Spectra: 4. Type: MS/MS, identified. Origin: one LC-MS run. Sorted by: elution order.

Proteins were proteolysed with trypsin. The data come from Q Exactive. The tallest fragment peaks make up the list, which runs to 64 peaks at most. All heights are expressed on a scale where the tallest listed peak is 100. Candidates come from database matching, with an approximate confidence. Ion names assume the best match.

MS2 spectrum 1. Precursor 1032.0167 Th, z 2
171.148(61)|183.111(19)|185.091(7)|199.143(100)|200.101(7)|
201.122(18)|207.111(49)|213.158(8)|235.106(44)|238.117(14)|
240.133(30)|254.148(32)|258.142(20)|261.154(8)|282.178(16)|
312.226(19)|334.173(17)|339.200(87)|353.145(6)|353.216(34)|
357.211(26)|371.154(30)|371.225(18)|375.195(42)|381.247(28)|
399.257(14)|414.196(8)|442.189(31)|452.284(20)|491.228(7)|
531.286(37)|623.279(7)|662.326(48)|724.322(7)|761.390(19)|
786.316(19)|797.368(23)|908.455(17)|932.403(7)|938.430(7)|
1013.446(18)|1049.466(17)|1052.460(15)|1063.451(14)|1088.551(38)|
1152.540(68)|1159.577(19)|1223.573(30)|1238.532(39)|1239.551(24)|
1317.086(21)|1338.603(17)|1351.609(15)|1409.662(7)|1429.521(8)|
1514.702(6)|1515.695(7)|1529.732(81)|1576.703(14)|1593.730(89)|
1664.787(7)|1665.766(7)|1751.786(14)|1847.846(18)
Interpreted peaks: 261.15 [y2+] | 375.20 [y3+] | 531.29 [y5+] | 662.33 [y6+] | 761.39 [y7+] | 908.46 [y8+] | 1152.54 [y10+] | 1223.57 [y11+] | 1338.60 [y12+] | 1409.66 [y13+] | 1593.73 [y15+] | 797.37 [y15++] | 1664.79 [y16+] | 1751.79 [y17+] | 199.14 [b2+] | 312.23 [b3+] | 399.26 [b4+] | 1088.55 [y10-CH4SO+] | 1159.58 [y11-CH4SO+] | 1529.73 [y15-CH4SO+] | 1576.70 [y15-NH3+] | 1847.85 [y18-NH3+] | 381.25 [b4-H2O+] | 452.28 [b5-H2O+] | 1514.70 [b15-H2O+] | 171.15 [a2+] | 183.11 [int(IS-H2O)] | 185.09 [int(PS)] | 201.12 [int(IS)] | 213.16 [int(VI)] | 371.15 [int(PSAD)] | 371.23 [int(VISA)] | 442.19 [int(PSADA)] | 491.23 [int(PM(+15.99)FV)] | 1515.70 [b15-H2O+ 13C]
Potential peptides:
#1 VVISAPSADAPM(+15.99)FVMGVNNK | 0.99
Molecular formula: C90H147N23O28S2; Calculated monoisotopic mass: 2062.0227 Da; Backbone bonds with an ion: 14 of 19

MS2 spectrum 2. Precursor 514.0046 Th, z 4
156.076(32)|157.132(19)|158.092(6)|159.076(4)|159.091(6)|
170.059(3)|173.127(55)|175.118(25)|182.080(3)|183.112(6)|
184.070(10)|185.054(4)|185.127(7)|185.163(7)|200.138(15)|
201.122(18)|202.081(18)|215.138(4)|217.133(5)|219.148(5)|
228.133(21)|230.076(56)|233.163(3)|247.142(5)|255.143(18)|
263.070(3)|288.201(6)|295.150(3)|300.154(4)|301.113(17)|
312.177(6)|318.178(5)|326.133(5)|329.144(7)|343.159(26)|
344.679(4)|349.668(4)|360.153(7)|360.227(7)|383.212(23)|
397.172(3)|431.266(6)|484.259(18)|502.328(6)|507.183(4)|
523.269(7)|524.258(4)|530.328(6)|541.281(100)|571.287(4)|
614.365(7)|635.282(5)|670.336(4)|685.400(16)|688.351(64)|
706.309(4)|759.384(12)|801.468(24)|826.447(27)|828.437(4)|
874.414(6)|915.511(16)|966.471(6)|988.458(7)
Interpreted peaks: 175.12 [y1+] | 312.18 [y2+] | 383.21 [y3+] | 484.26 [y4+] | 541.28 [y5+] | 688.35 [y6+] | 344.68 [y6++] | 759.38 [y7+] | 874.41 [y8+] | 988.46 [y9+] | 185.13 [b2+] | 966.47 [b8+] | 158.09 [y1-NH3+] | 295.15 [y2-NH3+] | 523.27 [y5-H2O+] | 524.26 [y5-NH3+] | 670.34 [y6-H2O+] | 157.13 [a2+] | 301.11 [int(NDA)] | 329.14 [int(VND)] | 360.15 [int(PFD)]
Potential peptides:
#1 LAKPFDMYVNDAFGTAHR | 0.99
Molecular formula: C93H137N25O26S; Calculated monoisotopic mass: 2051.9887 Da; Backbone bonds with an ion: 11 of 17

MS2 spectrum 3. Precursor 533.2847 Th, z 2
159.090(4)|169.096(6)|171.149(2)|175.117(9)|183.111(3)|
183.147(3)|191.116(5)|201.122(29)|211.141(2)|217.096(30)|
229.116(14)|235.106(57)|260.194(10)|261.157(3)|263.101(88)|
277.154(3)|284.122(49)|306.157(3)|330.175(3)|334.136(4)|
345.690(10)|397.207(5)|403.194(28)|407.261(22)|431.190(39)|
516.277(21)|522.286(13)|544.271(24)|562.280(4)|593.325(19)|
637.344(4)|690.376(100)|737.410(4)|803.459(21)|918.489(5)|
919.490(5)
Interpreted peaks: 260.19 [y2+] | 407.26 [y3+] | 522.29 [y4+] | 593.33 [y5+] | 690.38 [y6+] | 345.69 [y6++] | 803.46 [y7+] | 918.49 [y8+] | 263.10 [b2+] | 544.27 [b5+] | 235.11 [a2+] | 516.28 [a5+] | 169.10 [int(PA)] | 183.15 [int(LP-CO)] | 201.12 [int(DL-CO)] | 211.14 [int(LP)] | 229.12 [int(DL)] | 261.16 [int(FL)] | 284.12 [int(PAD)] | 334.14 [int(ADF)] | 397.21 [int(DLPA)] | 431.19 [int(PADF)] | 919.49 [y8+ 13C]
Potential peptides:
#1 FDLPADFLK | 0.99
Molecular formula: C52H76N10O14; Calculated monoisotopic mass: 1064.5542 Da; Backbone bonds with an ion: 7 of 8

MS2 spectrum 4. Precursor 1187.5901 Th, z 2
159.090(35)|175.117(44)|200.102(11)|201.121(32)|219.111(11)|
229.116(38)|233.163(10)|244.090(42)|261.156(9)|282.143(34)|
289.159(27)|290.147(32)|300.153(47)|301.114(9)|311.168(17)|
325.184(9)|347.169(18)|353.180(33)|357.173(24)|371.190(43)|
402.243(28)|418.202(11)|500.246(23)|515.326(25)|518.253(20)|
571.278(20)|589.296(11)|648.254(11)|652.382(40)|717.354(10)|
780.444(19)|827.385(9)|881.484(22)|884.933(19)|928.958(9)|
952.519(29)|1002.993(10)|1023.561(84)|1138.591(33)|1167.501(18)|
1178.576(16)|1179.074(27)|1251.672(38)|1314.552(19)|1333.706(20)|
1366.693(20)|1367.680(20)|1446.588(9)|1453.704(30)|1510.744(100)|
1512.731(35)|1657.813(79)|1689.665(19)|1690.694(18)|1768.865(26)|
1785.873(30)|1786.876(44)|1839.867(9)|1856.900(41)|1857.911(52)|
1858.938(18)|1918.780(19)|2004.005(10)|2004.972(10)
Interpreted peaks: 175.12 [y1+] | 289.16 [y2+] | 402.24 [y3+] | 515.33 [y4+] | 652.38 [y5+] | 780.44 [y6+] | 881.48 [y7+] | 952.52 [y8+] | 1023.56 [y9+] | 1138.59 [y10+] | 1251.67 [y11+] | 1366.69 [y12+] | 1510.74 [y14+] | 1657.81 [y15+] | 1785.87 [y16+] | 1856.90 [y17+] | 928.96 [y17++] | 229.12 [b2+] | 300.15 [b3+] | 371.19 [b4+] | 518.25 [b5+] | 589.30 [b6+] | 717.35 [b7+] | 1768.87 [y16-NH3+] | 884.93 [y16-NH3++] | 1839.87 [y17-NH3+] | 282.14 [b3-H2O+] | 353.18 [b4-H2O+] | 500.25 [b5-H2O+] | 571.28 [b6-H2O+] | 201.12 [a2+] | 1178.58 [parent-H2O++] | 1179.07 [parent-NH3++] | 200.10 [int(AQ)] | 219.11 [int(AF)] | 290.15 [int(AAF)] | 347.17 [int(FAQ)] | 418.20 [int(AFAQ)] | 1786.88 [y16+ 13C] | 1857.91 [y17+ 13C]
Potential peptides:
#1 EVAAFAQFGSDLDAATQHLLNR | 0.99
Molecular formula: C104H160N30O34; Calculated monoisotopic mass: 2373.1713 Da; Backbone bonds with an ion: 19 of 21